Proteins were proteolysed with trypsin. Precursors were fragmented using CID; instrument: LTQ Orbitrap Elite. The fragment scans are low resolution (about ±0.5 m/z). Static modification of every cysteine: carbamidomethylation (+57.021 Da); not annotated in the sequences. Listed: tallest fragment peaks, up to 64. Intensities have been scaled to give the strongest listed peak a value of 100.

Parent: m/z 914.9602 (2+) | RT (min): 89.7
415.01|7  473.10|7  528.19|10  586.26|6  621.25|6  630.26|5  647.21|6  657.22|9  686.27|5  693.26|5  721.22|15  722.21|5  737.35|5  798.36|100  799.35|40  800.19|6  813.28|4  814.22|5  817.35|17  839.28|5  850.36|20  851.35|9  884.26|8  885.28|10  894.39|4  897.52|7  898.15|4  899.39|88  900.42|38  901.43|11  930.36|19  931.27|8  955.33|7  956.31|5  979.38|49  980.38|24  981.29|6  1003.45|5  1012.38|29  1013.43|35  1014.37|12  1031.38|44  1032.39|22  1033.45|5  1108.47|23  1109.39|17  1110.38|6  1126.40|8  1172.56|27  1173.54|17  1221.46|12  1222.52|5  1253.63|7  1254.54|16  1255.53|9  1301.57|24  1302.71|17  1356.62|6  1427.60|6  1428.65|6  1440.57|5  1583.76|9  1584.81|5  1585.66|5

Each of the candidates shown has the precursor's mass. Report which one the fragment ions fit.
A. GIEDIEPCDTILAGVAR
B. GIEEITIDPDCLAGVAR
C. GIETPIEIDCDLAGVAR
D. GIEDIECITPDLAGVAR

The answer is D. Count the b and y ions that match: 11 for A, 5 for B, 6 for C and 16 for D.

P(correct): 0.99
What each peak is: b4 (415.01), y5 (473.10), b5 (528.19), y6 (586.26), b6 (657.22), y8 (798.36), y8 isotope (799.35), b7 (817.35), y9 (899.39), y9 isotope (900.42), b8 (930.36), b8 isotope (931.27), a9 (1003.45), y10 (1012.38), b9-H2O (1013.43), b9-H2O isotope (1014.37), b9 (1031.38), b9 isotope (1032.39), y11 (1172.56), y11 isotope (1173.54), y12 (1301.57), y12 isotope (1302.71), b12 (1356.62), b13 (1427.60), b15 (1583.76), b15 isotope (1584.81)